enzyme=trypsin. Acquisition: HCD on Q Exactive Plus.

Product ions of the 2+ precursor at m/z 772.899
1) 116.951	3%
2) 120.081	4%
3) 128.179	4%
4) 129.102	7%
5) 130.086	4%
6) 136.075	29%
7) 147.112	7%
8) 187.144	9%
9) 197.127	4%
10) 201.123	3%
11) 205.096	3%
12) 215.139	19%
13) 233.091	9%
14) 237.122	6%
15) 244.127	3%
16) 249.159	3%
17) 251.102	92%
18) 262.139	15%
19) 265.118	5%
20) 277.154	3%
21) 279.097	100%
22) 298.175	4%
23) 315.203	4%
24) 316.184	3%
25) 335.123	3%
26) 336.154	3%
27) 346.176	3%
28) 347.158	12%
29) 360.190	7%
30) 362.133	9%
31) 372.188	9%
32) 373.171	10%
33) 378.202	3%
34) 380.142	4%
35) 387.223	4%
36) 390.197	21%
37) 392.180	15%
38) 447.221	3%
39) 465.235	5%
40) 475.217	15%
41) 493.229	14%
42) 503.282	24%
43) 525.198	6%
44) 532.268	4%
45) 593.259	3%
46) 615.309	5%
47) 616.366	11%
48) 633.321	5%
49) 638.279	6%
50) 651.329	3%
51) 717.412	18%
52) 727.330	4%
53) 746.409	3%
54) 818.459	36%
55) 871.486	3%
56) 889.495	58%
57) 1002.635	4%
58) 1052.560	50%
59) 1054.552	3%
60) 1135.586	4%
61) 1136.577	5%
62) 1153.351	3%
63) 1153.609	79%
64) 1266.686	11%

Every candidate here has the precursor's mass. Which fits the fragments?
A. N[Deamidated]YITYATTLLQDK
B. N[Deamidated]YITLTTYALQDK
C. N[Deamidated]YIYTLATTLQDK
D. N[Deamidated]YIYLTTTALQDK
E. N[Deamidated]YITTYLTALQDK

Answer A: N[Deamidated]YITYATTLLQDK.

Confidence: 0.99
Interpreted peaks:
279.097	b2
251.102	a2
1153.609	y10
889.495	y8
1052.560	y9
818.459	y7
136.075	imm Y
503.282	y4
390.197	y3
215.139	int. IT
717.412	y6
262.139	y2
392.180	b3
475.217	b4-18
493.229	b4
1266.686	y11
616.366	y5
373.171	y3-17
372.188	y3-18
187.144	int. IT-28
360.190	int. YIT-18
129.102	y1-18
147.112	y1
638.279	b5-18
237.122	int. TY-28
265.118	int. TY
1136.577	y10-17
465.235	a4
727.330	b6
1135.586	y10-18
387.223	int. ATTL
130.086	y1-17
197.127	int. IT-18
298.175	int. TTL-18
244.127	y2-18
316.184	int. TTL
378.202	int. YIT
277.154	int. YI
336.154	int. TYA
871.486	y8-18
249.159	int. YI-28